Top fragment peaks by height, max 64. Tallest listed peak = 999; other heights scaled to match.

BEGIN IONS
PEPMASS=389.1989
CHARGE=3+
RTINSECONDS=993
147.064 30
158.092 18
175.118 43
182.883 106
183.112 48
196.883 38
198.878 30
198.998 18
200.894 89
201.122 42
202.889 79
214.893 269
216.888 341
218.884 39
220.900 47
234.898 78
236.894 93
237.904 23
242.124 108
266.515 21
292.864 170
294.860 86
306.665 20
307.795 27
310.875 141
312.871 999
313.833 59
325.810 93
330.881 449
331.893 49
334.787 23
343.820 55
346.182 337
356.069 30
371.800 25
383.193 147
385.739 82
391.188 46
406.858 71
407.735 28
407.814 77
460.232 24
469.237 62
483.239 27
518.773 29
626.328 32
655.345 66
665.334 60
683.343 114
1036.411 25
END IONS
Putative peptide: EVRPGSGHGNR (99%)
Modified residues: none; Molecular formula: C46H76N20O16; Bonds covered: 7 of 10
Peak identities:
346.182 → y3
383.193 → prec-H2O+++
683.343 → b7
242.124 → y4++
655.345 → a7
469.237 → y9++
665.334 → b7-H2O
391.188 → y8++
175.118 → y1
201.122 → a2
626.328 → b6
518.773 → y10++
483.239 → y4
460.232 → y9-H2O++
158.092 → y1-NH3

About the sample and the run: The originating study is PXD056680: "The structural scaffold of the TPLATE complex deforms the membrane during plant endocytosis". organism=Arabidopsis thaliana. Protein digestion was performed with trypsin.